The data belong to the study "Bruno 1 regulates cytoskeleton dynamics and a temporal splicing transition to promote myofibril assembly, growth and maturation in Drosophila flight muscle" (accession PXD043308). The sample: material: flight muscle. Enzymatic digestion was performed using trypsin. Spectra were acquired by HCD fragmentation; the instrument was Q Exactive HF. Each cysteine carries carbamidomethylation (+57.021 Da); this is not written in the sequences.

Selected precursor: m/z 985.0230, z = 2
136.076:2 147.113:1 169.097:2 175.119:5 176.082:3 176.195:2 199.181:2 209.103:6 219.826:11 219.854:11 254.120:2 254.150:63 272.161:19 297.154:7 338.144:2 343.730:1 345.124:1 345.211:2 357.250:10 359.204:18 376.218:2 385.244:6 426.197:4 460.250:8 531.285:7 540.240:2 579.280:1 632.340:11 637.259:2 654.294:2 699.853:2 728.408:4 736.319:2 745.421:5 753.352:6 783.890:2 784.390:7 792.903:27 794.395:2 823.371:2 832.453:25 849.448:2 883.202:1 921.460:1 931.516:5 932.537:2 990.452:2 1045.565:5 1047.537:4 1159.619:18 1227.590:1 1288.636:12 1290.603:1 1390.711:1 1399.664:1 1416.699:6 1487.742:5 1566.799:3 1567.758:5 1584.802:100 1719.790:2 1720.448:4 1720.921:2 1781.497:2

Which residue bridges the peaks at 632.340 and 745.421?
The gap is 113.081, which matches leucine or isoleucine (L/I), residue mass 113.084.

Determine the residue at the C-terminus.
Arginine, i.e. R.

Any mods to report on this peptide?
Negative.

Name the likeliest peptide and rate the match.
ASLIPAQENNVSLTATPSR
Estimated confidence: 99%

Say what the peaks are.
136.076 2 unknown
147.113 1 unknown
169.097 2 internal PA
175.119 5 y1
176.082 3 unknown
176.195 2 unknown
199.181 2 unknown
209.103 6 unknown
219.826 11 unknown
219.854 11 unknown
254.120 2 unknown
254.150 63 b3-18
272.161 19 b3
297.154 7 internal PAQ
338.144 2 unknown
343.730 1 unknown
345.124 1 unknown
345.211 2 unknown
357.250 10 a4
359.204 18 y3
376.218 2 unknown
385.244 6 b4
426.197 4 internal PAQE
460.250 8 y4
531.285 7 y5
540.240 2 internal PAQEN
579.280 1 unknown
632.340 11 y6
637.259 2 unknown
654.294 2 unknown
699.853 2 y13-18(2+)
728.408 4 unknown
736.319 2 unknown
745.421 5 y7
753.352 6 unknown
783.890 2 y15-18(2+)
784.390 7 y15-17(2+)
792.903 27 y15(2+)
794.395 2 unknown
823.371 2 unknown
832.453 25 y8
849.448 2 y16(2+)
883.202 1 unknown
921.460 1 unknown
931.516 5 y9
932.537 2 unknown
990.452 2 unknown
1045.565 5 y10
1047.537 4 unknown
1159.619 18 y11
1227.590 1 unknown
1288.636 12 y12
1290.603 1 unknown
1390.711 1 unknown
1399.664 1 y13-17
1416.699 6 y13
1487.742 5 y14
1566.799 3 y15-18
1567.758 5 y15-17
1584.802 100 y15
1719.790 2 unknown
1720.448 4 unknown
1720.921 2 unknown
1781.497 2 unknown

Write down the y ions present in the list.
y1, y3, y4, y5, y6, y7, y8, y9, y10, y11, y12, y13, y14, y15 and y16.

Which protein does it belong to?
Endonuclease (EndoG, Q7JXB9), residues 54 to 72.